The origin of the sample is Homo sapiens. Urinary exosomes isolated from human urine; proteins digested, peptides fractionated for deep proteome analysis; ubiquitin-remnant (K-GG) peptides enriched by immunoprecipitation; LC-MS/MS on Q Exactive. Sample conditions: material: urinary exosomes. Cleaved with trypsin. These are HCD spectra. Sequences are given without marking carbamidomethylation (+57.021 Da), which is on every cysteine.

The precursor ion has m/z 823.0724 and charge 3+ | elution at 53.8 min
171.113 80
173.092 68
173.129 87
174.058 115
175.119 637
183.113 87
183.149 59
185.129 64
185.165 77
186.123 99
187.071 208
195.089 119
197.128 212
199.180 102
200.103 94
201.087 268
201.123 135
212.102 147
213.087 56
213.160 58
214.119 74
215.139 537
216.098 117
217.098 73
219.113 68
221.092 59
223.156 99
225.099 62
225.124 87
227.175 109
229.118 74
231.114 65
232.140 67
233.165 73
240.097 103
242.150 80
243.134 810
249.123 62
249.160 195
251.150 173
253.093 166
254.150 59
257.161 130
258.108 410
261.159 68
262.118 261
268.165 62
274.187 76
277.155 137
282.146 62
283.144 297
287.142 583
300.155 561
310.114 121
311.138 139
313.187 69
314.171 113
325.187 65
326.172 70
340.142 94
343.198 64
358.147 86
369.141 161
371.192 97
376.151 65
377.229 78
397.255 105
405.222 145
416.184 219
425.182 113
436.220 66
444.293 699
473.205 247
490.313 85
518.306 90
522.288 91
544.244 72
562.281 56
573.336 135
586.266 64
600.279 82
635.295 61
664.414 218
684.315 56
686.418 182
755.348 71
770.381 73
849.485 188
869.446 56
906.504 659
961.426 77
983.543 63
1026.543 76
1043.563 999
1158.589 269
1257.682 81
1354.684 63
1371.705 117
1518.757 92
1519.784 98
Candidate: (ac)-MLEGAELYFNVDHGYLEGLVR [near certain]
Modified residues: acetylation on the N-terminus
Calculated monoisotopic mass: 2466.1889 Da
Mass error: +2.6 ppm
Explained intensity: 46%
Stretches of unproven order: E6-Y8, N10-V11, G18-L19
Peak assignments: 174.06 b1, 175.12 y1, 240.10 int EGA-H2O, 257.16 y2-NH3, 258.11 int EGA, 274.19 y2, 282.15 int LEG-H2O, 287.14 b2, 300.16 int LEG, 310.11 int DHG, 314.17 int AEL, 371.19 int LEGA, 416.18 b3, 425.18 int YFN, 444.29 y4, 473.21 b4, 522.29 y9(2+), 544.24 b5, 573.34 y5, 686.42 y6, 849.49 y7, 906.50 y8, 1026.54 y9-NH3, 1043.56 y9, 1158.59 y10, 1354.68 y12-NH3, 1371.71 y12, 1518.76 y13